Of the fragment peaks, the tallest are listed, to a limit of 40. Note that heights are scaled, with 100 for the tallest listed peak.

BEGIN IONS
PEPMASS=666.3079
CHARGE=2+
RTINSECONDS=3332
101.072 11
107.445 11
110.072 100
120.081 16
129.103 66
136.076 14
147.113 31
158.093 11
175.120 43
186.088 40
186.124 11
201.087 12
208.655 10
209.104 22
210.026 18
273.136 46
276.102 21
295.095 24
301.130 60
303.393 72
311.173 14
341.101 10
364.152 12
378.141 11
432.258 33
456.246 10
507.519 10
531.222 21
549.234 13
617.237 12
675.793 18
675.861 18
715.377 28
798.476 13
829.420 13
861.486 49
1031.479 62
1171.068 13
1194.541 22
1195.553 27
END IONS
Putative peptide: HYSDNPADAVSR (99%)
Modifications: none; Chemical formula: C55H82N18O21; Mass error: +8.3 ppm; Intensity explained: 45%; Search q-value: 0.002; Protein match: NAD kinase 2, mitochondrial (Nadk2, A0A0B4KEG0); Position in protein: 162-173; Organism: Drosophila melanogaster
Interpreted peaks: 110.072 = Imm-H | 136.076 = Imm-Y | 158.093 = y1-NH3 | 175.120 = y1 | 273.136 = a2 | 301.130 = b2 | 432.258 = y4 | 617.237 = b5 | 715.377 = y7 | 829.420 = y8 | 1031.479 = y10 | 1194.541 = y11 | 1195.553 = y11 iso1

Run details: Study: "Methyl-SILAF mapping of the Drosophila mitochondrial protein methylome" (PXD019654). Taxon: Drosophila melanogaster. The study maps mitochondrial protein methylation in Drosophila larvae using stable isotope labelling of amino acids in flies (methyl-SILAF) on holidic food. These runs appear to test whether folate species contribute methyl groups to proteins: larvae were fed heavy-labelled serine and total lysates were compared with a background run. Digestion enzyme: trypsin. Fragmented using HCD.